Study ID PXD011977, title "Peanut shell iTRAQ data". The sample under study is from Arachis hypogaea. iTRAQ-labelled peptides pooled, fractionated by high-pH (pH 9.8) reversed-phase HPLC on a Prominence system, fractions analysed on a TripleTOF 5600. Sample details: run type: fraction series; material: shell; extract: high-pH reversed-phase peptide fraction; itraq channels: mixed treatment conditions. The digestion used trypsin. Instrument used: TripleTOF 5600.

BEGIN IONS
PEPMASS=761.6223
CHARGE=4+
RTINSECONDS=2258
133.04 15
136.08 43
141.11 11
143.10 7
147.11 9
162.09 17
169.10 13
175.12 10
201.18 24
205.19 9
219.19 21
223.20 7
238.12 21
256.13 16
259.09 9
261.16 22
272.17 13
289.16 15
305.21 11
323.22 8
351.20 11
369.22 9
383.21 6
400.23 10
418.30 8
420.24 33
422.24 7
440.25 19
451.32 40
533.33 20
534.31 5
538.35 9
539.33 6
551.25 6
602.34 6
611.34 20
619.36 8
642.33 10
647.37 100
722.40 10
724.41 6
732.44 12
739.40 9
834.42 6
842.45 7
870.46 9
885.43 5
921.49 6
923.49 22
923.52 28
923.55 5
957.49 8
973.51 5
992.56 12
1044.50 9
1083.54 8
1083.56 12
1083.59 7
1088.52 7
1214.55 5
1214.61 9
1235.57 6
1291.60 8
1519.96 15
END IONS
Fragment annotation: 133.04: imm(C(cam)); 136.08: imm(Y); 238.12: internal PAS-H2O; 256.13: internal PAS; 305.21: whole tag; 369.22: internal PASL; 420.24: b1+; 440.25: internal PASLA; 451.32: y1+; 533.33: b2+; 611.34: y2+; 619.36: a3+; 647.37: b3+; 739.40: y3+; 870.46: y4+; 923.52: b5+; 957.49: y5+; 1044.50: y6+; 1083.54: b6+; 1214.61: b7+; 1291.60: y8+
Suggested sequence: [iTRAQ8plex]-DLNLYC[Carbamidomethyl]MPASLAVSC[Carbamidomethyl]SSMQC[Carbamidomethyl]K[iTRAQ8plex]
Match probability: 99%
Competing matches: none close
PTMs: an iTRAQ 8-plex tag on the N-terminus, carbamidomethylation on C6, carbamidomethylation on C15, carbamidomethylation on C20 and an iTRAQ 8-plex tag on K21; Formula: C113[13C]14H211N33[15N]2O40S5